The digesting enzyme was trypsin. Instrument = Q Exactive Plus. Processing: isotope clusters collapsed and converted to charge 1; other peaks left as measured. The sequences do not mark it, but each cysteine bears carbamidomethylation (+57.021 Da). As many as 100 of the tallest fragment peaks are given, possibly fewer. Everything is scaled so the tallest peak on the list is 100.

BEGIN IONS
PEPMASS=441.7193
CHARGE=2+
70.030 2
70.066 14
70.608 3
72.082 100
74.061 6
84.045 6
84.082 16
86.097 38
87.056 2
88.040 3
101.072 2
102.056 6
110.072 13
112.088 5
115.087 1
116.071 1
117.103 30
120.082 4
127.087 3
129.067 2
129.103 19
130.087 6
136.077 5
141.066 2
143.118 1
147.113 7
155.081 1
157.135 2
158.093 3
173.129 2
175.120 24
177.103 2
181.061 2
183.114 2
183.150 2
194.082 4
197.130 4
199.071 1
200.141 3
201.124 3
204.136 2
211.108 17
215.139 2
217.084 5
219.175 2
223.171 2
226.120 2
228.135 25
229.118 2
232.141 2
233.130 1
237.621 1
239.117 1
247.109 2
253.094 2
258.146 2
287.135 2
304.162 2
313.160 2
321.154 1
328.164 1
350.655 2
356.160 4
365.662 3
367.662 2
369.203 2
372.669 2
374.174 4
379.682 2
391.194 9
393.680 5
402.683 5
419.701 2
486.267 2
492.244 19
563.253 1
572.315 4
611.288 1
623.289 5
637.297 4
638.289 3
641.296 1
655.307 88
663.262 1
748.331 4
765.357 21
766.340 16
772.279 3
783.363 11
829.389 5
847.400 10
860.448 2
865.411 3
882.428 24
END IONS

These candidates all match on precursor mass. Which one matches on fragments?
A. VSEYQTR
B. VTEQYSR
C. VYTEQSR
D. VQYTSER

D, sequence VQYTSER. Matched b and y fragment ions: 2 for A, 3 for B, 2 for C and 7 for D.

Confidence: 0.99
What each peak is: 175.120 y1 | 304.162 y2 | 655.307 y5 | 783.363 y6 | 228.135 b2 | 391.194 b3 | 492.244 b4 | 158.093 y1-NH3 | 287.135 y2-NH3 | 237.621 y4-H2O(2+) | 637.297 y5-H2O | 638.289 y5-NH3 | 765.357 y6-H2O | 766.340 y6-NH3 | 211.108 b2-NH3 | 374.174 b3-NH3 | 200.141 a2 | 882.428 prec | 199.071 int. SE-H2O | 217.084 int. SE | 72.082 Imm-V | 74.061 Imm-T | 84.045 Imm-E-H2O | 101.072 Imm-Q | 102.056 Imm-E | 112.088 Imm-R-NH3 | 136.077 Imm-Y